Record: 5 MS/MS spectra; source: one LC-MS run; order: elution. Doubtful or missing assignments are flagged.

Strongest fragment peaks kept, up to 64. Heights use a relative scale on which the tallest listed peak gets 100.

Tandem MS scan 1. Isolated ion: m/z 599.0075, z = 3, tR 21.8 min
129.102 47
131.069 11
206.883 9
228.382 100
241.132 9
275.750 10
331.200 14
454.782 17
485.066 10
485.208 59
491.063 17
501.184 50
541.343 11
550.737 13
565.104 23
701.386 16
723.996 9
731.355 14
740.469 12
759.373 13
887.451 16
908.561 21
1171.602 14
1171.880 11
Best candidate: ADSRESLKPAAKPLPSK
Chance of being right: 90%
Mods: none; Source protein: Microtubule-associated protein 1B (MAP1B, P46821); Stretches of unproven order: A1-L7, P9-A10, A11-K12, P13-L14, P15-K17
Explained peaks:
129.102 47 y1-H2O
131.069 11 none
206.883 9 none
228.382 100 none
241.132 9 none
275.750 10 none
331.200 14 y3
454.782 17 y9++
485.066 10 none
485.208 59 none
491.063 17 none
501.184 50 none
541.343 11 y5
550.737 13 none
565.104 23 none
701.386 16 none
723.996 9 none
731.355 14 none
740.469 12 y7
759.373 13 b7
887.451 16 b8
908.561 21 y9
1171.602 14 none
1171.880 11 none

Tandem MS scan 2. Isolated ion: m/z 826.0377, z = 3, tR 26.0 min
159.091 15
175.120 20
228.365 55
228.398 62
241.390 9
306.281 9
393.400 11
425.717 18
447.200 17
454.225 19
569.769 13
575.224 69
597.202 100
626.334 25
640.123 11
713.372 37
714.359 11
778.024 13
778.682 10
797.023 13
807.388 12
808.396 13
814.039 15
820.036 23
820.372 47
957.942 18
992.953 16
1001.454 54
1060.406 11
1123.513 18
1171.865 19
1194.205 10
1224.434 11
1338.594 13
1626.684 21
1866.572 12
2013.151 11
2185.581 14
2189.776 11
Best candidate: SGSGWSSSRGPYESGSGHSSGLGHR
Chance of being right: 90%
Mods: none; Source protein: Hornerin (HRNR, Q86YZ3); Stretches of unproven order: S3-W5, S7-E13, S14-S16, S20-H24
Explained peaks:
159.091 15 immonium W
175.120 20 y1
228.365 55 none
228.398 62 none
241.390 9 none
306.281 9 none
393.400 11 none
425.717 18 y8++
447.200 17 none
454.225 19 y9++
569.769 13 y12++
575.224 69 none
597.202 100 none
626.334 25 y6
640.123 11 none
713.372 37 y7
714.359 11 none
778.024 13 y23+++
778.682 10 none
797.023 13 y24+++
807.388 12 none
808.396 13 none
814.039 15 none
820.036 23 precursor-H2O+++
820.372 47 precursor-NH3+++
957.942 18 y19++
992.953 16 y20-NH3++
1001.454 54 y20++
1060.406 11 none
1123.513 18 none
1171.865 19 none
1194.205 10 none
1224.434 11 none
1338.594 13 b13
1626.684 21 b17
1866.572 12 none
2013.151 11 none
2185.581 14 none
2189.776 11 none

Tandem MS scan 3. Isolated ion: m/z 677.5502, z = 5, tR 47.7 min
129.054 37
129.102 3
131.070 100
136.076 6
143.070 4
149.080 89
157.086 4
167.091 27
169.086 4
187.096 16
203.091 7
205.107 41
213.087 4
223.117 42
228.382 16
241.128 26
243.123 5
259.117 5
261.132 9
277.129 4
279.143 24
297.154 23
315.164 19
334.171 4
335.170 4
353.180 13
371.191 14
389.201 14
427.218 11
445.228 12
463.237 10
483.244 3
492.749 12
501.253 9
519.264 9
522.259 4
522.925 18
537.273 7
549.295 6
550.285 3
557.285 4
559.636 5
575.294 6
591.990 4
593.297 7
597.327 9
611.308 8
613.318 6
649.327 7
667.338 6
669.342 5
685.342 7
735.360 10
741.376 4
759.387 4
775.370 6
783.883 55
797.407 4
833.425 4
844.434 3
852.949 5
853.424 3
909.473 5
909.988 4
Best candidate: LNGHQLENHALKVSYIPDEQIAQGPENGRR
Chance of being right: 60%
Explained peaks:
129.054 37 none
129.102 3 none
131.070 100 none
136.076 6 immonium Y
143.070 4 none
149.080 89 none
157.086 4 none
167.091 27 none
169.086 4 none
187.096 16 none
203.091 7 none
205.107 41 none
213.087 4 none
223.117 42 none
228.382 16 none
241.128 26 none
243.123 5 none
259.117 5 none
261.132 9 none
277.129 4 none
279.143 24 none
297.154 23 none
315.164 19 none
334.171 4 none
335.170 4 none
353.180 13 none
371.191 14 none
389.201 14 none
427.218 11 none
445.228 12 none
463.237 10 none
483.244 3 none
492.749 12 y9++
501.253 9 none
519.264 9 none
522.259 4 b9++
522.925 18 y14+++
537.273 7 none
549.295 6 y10++
550.285 3 none
557.285 4 none
559.636 5 none
575.294 6 none
591.990 4 none
593.297 7 none
597.327 9 none
611.308 8 none
613.318 6 y11++
649.327 7 none
667.338 6 none
669.342 5 y12-NH3++
685.342 7 none
735.360 10 y13++
741.376 4 none
759.387 4 none
775.370 6 b7-NH3
783.883 55 y14++
797.407 4 none
833.425 4 none
844.434 3 b15-NH3++
852.949 5 b15++
853.424 3 none
909.473 5 b16++
909.988 4 none

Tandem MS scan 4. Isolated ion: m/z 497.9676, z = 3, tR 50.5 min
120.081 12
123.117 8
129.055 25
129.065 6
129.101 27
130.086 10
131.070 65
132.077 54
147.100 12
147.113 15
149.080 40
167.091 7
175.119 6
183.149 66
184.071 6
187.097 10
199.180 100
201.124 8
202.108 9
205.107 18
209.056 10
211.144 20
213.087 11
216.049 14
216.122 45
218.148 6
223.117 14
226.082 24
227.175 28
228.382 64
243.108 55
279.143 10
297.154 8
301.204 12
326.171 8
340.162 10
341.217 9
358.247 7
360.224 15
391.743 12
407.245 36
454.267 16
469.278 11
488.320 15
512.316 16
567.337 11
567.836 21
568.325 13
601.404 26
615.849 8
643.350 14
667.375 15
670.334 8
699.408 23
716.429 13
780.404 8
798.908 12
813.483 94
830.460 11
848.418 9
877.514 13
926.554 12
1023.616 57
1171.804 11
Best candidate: LINQPLPDLKNVK
Chance of being right: 99%
Mods: none; Stretches of unproven order: N11-V12
Explained peaks:
120.081 12 none
123.117 8 none
129.055 25 none
129.065 6 none
129.101 27 y1-H2O
130.086 10 y1-NH3
131.070 65 none
132.077 54 none
147.100 12 none
147.113 15 y1
149.080 40 none
167.091 7 none
175.119 6 none
183.149 66 none
184.071 6 none
187.097 10 none
199.180 100 a2
201.124 8 none
202.108 9 none
205.107 18 none
209.056 10 none
211.144 20 none
213.087 11 none
216.049 14 none
216.122 45 none
218.148 6 none
223.117 14 none
226.082 24 none
227.175 28 b2
228.382 64 none
243.108 55 none
279.143 10 none
297.154 8 none
301.204 12 y5++
326.171 8 int. LPD
340.162 10 int. NQP
341.217 9 b3
358.247 7 none
360.224 15 y3
391.743 12 none
407.245 36 y7++
454.267 16 int. PDLK
469.278 11 b4
488.320 15 y4
512.316 16 y9++
567.337 11 y10-H2O++
567.836 21 y10-NH3++
568.325 13 none
601.404 26 y5
615.849 8 none
643.350 14 none
667.375 15 int. PDLKNV
670.334 8 none
699.408 23 y6-NH3
716.429 13 y6
780.404 8 none
798.908 12 none
813.483 94 y7
830.460 11 none
848.418 9 none
877.514 13 none
926.554 12 y8
1023.616 57 y9
1171.804 11 none

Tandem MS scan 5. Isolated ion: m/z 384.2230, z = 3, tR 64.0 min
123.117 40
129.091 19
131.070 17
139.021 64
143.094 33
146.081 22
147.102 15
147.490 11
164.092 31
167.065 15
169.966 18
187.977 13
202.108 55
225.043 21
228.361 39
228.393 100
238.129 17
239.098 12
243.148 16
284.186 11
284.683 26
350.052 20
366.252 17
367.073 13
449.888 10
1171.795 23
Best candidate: no confident match

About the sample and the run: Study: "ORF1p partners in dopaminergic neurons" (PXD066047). The study covers Homo sapiens and Mus musculus. The study identifies protein partners of endogenous LINE-1 ORF1p in differentiated dopaminergic neurons (human LUHMES and mouse MN9D) by immunoprecipitation with ORF1p antibodies versus rabbit IgG control, followed by quantitative LC-MS/MS. Recorded for this sample: material: differentiated dopaminergic neurons. Cleavage enzyme: trypsin. Precursors were fragmented using HCD; instrument: Orbitrap Exploris 480.